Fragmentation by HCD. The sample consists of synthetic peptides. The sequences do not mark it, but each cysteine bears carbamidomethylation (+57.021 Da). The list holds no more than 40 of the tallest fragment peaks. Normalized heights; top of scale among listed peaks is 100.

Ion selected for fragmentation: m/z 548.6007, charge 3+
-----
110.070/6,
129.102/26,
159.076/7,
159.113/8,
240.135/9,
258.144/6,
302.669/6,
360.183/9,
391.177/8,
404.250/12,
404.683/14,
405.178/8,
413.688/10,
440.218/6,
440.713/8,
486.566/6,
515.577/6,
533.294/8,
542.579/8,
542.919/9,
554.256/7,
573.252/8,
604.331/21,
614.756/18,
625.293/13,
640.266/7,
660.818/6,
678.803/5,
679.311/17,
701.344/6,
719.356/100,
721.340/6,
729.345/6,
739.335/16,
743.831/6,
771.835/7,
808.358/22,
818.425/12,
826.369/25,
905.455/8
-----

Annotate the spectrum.
y(3) 404.250
y(4) 533.294
y(5) 604.331
y(5)++ 302.669
y(6) 719.356
y(6)++ 360.183
y(7) 818.425
y(8) 905.455
y(12)++ 660.818
y(13)++ 729.345
y(13)+++ 486.566
y(14)+++ 515.577
b(5) 554.256
b(6) 625.293
b(7) 739.335
b(8) 826.369
b(8)++ 413.688
y(1)-H2O 129.102
y(2)-H2O 258.144
y(6)-H2O 701.344
b(8)-H2O 808.358
b(8)-H2O++ 404.683
b(8)-NH3++ 405.178
a(2) 159.113
Imm-H 110.070

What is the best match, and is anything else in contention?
{"VSHTEANSVDAEKEK": "99%"}